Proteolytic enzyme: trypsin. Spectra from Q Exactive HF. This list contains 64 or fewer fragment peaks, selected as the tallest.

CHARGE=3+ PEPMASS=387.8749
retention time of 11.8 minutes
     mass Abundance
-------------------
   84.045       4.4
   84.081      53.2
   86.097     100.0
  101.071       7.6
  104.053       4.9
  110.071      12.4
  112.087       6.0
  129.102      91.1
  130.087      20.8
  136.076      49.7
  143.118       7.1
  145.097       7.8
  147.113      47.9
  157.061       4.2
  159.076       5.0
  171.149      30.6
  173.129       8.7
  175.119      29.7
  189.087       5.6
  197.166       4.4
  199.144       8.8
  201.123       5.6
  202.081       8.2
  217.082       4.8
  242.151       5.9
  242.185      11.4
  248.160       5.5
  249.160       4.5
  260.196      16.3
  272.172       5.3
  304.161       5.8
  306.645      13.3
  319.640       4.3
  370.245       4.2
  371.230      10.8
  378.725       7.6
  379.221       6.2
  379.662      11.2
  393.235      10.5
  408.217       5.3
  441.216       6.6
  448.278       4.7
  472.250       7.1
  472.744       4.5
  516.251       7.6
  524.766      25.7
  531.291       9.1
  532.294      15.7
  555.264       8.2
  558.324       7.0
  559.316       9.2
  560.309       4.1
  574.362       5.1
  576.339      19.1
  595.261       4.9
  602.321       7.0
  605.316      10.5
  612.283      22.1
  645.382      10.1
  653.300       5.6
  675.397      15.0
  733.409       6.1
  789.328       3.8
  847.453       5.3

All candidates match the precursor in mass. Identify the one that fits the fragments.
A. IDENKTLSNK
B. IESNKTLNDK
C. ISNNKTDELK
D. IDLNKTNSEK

C; ISNNKTDELK.

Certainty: confident
Fragment ions:
84.045,immonium E-H2O
84.081,immonium K-NH3
86.097,immonium L/I
129.102,y1-H2O
130.087,y1-NH3
147.113,y1
173.129,a2
201.123,b2
242.185,y2-H2O
260.196,y2
371.230,y3-H2O
472.250,y8-H2O²⁺
516.251,y9-NH3²⁺
524.766,y9²⁺
605.316,y5
733.409,y6
847.453,y7